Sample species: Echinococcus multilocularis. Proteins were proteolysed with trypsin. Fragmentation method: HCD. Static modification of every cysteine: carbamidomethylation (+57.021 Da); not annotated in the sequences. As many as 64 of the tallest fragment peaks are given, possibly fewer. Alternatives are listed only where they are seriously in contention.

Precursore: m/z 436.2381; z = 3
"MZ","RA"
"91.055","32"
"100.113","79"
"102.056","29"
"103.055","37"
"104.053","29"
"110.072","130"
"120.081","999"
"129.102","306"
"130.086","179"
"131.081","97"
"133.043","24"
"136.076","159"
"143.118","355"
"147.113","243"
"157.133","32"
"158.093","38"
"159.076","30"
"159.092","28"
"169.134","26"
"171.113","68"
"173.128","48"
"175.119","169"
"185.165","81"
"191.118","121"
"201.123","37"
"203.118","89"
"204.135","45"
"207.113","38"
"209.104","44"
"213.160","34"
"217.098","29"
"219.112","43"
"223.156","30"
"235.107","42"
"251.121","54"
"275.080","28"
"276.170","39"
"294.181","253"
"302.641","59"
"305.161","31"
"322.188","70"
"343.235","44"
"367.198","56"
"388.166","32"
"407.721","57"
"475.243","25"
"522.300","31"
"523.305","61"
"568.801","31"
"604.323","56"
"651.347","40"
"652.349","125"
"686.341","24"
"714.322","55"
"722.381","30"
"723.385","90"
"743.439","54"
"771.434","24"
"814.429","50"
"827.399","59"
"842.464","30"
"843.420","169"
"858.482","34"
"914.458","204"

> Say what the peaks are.
147.113 y1 +K, 294.181 y2 +F, 568.801 y9(2+), 604.323 y10(2+) +A, 171.113 b2 +VA, 129.102 y1-18, 130.086 y1-17, 276.170 y2-18, 143.118 a2, 102.056 imm(E), 120.081 imm(F)

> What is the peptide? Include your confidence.
VASLREELDFK, confident